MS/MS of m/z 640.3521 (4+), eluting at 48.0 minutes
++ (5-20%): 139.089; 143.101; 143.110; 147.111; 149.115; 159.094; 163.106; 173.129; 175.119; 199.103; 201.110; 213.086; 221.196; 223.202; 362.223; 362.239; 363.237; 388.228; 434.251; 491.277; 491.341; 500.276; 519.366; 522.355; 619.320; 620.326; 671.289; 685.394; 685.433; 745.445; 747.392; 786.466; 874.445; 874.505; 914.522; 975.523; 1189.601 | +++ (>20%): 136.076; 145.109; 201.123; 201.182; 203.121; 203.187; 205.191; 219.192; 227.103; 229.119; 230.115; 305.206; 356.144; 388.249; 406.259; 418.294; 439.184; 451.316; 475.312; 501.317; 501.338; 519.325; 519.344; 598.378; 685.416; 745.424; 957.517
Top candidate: [+304.2054]-TLPEETVDLITQQTSFK[+304.2054] [near certain, 99%]
Elemental formula: C100[13C]14H188N26[15N]2O37
Mass error: -12.0 ppm
Matched intensity: 29%
From protein: Sulfotransferase (LOC101088902, A0ABI7ZWZ8)
Location: 214-230
Protein's organism: Felis catus
Measured neutral mass: 2557.379 Da
Annotation: [(356.144, "internal PEE"), (406.259, "b_1"), (451.316, "y_1"), (491.341, "a_2"), (501.338, "b_2-H2O"), (519.344, "b_2"), (598.378, "y_2"), (671.289, "internal PEETVD"), (685.394, "y_9^2"), (685.416, "y_3"), (745.445, "b_4"), (786.466, "y_4"), (914.522, "y_5"), (957.517, "b_6-H2O"), (975.523, "b_6")]

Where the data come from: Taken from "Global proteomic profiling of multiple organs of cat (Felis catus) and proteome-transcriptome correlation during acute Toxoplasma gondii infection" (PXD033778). The sample derives from Felis catus. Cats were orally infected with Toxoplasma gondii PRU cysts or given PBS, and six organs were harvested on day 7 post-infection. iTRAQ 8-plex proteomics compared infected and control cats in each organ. Sample conditions: time: 7 days post-infection. Digestion was done with trypsin. What were the spectra measured on? TripleTOF 5600.